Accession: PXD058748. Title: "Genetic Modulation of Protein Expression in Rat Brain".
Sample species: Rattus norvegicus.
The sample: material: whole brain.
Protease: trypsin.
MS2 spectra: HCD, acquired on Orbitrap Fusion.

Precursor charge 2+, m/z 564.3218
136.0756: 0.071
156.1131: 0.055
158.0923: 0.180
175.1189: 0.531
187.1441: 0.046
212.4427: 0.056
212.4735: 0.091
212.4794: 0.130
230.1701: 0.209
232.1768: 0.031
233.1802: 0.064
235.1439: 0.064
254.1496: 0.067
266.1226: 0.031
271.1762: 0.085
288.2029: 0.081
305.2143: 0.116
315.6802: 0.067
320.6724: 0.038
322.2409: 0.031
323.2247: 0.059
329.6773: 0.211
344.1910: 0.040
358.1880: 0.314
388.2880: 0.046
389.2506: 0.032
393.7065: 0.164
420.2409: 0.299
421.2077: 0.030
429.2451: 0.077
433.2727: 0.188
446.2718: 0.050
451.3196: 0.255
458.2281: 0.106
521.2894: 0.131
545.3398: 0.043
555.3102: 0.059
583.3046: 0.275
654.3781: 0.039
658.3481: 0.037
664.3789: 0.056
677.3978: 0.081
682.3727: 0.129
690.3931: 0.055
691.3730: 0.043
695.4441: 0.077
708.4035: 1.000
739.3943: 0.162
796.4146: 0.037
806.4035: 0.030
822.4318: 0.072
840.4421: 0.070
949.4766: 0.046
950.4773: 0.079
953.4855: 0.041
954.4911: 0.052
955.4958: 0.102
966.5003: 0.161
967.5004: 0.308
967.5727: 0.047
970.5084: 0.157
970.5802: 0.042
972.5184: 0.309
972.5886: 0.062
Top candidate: [TMTpro]-DYVGTLR
Match confidence: 0.99
Formula: C44[13C]7H83N11[15N]2O15
Share of listed intensity explained: 45%
Cleavages seen: 6 of 6
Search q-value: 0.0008
Taxon: Rattus norvegicus
Stretches of unproven order: none
Matched peaks:
136.0756: 0.071 (imm. Y)
156.1131: 0.055 (?)
158.0923: 0.180 (y1-17)
175.1189: 0.531 (y1)
187.1441: 0.046 (?)
212.4427: 0.056 (?)
212.4735: 0.091 (?)
212.4794: 0.130 (?)
230.1701: 0.209 (?)
232.1768: 0.031 (?)
233.1802: 0.064 (?)
235.1439: 0.064 (?)
254.1496: 0.067 (?)
266.1226: 0.031 (?)
271.1762: 0.085 (y2-17)
288.2029: 0.081 (y2)
305.2143: 0.116 (tag ion)
315.6802: 0.067 (?)
320.6724: 0.038 (?)
322.2409: 0.031 (?)
323.2247: 0.059 (?)
329.6773: 0.211 (?)
344.1910: 0.040 (?)
358.1880: 0.314 (?)
388.2880: 0.046 (?)
389.2506: 0.032 (y3)
393.7065: 0.164 (?)
420.2409: 0.299 (b1)
421.2077: 0.030 (internal YVGT)
429.2451: 0.077 (y4-17)
433.2727: 0.188 (?)
446.2718: 0.050 (y4)
451.3196: 0.255 (?)
458.2281: 0.106 (?)
521.2894: 0.131 (?)
545.3398: 0.043 (y5)
555.3102: 0.059 (?)
583.3046: 0.275 (b2)
654.3781: 0.039 (a3)
658.3481: 0.037 (?)
664.3789: 0.056 (?)
677.3978: 0.081 (?)
682.3727: 0.129 (b3)
690.3931: 0.055 (y6-18)
691.3730: 0.043 (y6-17)
695.4441: 0.077 (?)
708.4035: 1.000 (y6)
739.3943: 0.162 (b4)
796.4146: 0.037 (?)
806.4035: 0.030 (?)
822.4318: 0.072 (b5-18)
840.4421: 0.070 (b5)
949.4766: 0.046 (?)
950.4773: 0.079 (?)
953.4855: 0.041 (?)
954.4911: 0.052 (?)
955.4958: 0.102 (?)
966.5003: 0.161 (?)
967.5004: 0.308 (?)
967.5727: 0.047 (?)
970.5084: 0.157 (?)
970.5802: 0.042 (?)
972.5184: 0.309 (?)
972.5886: 0.062 (?)